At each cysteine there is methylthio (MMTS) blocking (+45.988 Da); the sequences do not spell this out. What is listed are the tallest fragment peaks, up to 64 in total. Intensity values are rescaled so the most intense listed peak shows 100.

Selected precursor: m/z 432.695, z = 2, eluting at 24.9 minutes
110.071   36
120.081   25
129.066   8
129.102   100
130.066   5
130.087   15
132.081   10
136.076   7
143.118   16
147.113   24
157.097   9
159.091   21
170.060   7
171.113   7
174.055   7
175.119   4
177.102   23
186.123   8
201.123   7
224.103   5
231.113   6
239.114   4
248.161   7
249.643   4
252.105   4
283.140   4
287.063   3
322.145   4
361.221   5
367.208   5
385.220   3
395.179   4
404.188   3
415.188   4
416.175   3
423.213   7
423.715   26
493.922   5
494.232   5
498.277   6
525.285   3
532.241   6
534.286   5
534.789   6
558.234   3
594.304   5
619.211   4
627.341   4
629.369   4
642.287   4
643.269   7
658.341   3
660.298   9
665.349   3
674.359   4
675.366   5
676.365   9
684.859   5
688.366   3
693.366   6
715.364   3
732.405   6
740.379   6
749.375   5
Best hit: GFQHCVK
Est. probability: 99%
Other contenders: none in contention
Modifications: only the fixed ones; Elemental formula: C37H57N11O9S2; Calculated mass: 863.3782 Da; Backbone bonds with an ion: 6 of 6; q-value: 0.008; Measured neutral mass: 863.375 Da; Order not fixed by the main ion series: none
Fragment ions: Imm-H (110.071), Imm-F (120.081), y_1-H2O (129.102), y_1-NH3 (130.087), y_1 (147.113), a_2 (177.102), y_3 (395.179), y_6²⁺ (404.188), y_4 (532.241), b_5 (619.211), y_5-NH3 (643.269), y_5 (660.298)

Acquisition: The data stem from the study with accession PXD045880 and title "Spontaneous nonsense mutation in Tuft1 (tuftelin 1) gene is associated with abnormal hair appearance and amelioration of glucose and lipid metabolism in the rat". The analysed material came from Rattus norvegicus. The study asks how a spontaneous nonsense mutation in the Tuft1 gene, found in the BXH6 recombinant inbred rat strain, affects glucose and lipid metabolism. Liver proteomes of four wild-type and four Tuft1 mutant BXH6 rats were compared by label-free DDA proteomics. Conditions of this sample: strain: BXH6 recombinant inbred; material: liver; genotype: wild type. Digestion protease: trypsin. The peptide ions were fragmented by HCD; the mass spectrometer was Orbitrap Exploris 480.